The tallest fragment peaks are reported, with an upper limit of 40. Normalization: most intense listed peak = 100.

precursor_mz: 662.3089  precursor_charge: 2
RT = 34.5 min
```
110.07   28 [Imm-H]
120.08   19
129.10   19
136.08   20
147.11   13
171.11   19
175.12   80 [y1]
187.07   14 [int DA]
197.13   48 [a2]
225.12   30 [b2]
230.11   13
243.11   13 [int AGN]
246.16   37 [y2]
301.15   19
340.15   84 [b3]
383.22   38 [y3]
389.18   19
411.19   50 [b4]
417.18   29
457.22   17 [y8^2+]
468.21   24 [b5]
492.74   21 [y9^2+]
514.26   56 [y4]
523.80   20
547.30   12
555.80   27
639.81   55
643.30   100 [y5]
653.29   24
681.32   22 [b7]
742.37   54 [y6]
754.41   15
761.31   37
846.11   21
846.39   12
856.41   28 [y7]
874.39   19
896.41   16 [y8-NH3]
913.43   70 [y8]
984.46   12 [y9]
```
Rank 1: [Gln->pyro-Glu]-QIDAGNVEMHAR (confident)
Modified residues: cyclisation to pyroglutamate on the N-terminus
Elemental formula: C54H86N18O19S
Precursor error: -0.4 ppm
Bonds covered: 10 of 11
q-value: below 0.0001
Neutral mass: 1322.603 Da

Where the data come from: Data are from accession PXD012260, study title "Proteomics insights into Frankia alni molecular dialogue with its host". Organism of origin: Frankia alni ACN14a. The sample: strain: ACN14a. Proteolysis was carried out with trypsin. Acquired on Q Exactive.